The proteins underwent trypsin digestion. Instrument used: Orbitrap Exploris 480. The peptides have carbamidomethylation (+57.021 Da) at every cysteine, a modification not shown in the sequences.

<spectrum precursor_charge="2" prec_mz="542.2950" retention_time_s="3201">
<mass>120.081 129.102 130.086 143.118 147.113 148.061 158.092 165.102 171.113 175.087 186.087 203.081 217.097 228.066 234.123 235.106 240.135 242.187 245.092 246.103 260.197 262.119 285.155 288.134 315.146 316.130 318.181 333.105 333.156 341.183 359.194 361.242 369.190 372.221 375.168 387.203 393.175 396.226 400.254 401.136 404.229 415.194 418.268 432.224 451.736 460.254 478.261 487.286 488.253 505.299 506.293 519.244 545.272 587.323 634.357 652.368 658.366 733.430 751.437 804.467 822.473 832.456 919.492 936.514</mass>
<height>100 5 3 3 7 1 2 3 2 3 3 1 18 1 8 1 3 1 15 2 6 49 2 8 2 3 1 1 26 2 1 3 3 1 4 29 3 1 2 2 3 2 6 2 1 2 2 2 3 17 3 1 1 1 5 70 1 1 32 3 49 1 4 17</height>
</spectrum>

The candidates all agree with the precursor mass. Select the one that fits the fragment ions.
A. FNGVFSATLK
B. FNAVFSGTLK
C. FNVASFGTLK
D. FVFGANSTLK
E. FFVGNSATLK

FNAVFSGTLK, option B. Matched b and y ion counts: 6 for A, 12 for B, 9 for C, 4 for D and 4 for E.

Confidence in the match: firm, 99%
Fragment assignments: imm(F) 120.081, y6 652.368, b2 262.119, y8 822.473, y7 751.437, b3 333.156, int. FS-H2O 217.097, y9 936.514, y5 505.299, b2-NH3 245.092, a2 234.123, y1 147.113, y2 260.197, y4 418.268, y6-H2O 634.357, y1-H2O 129.102, y9-NH3 919.492, y3 361.242, int. NA 186.087, int. AV-CO 143.118, y8-H2O 804.467, int. FSGT 393.175, b3-NH3 316.130, y1-NH3 130.086, a4 404.229, int. NA-CO 158.092, int. NAV 285.155, b3-H2O 315.146, b4 432.224, b4-NH3 415.194, int. AV 171.113, y5-H2O 487.286, y4-H2O 400.254, int. FS 235.106, y2-H2O 242.187, y7-H2O 733.430, int. AVF 318.181, int. SGTL 359.194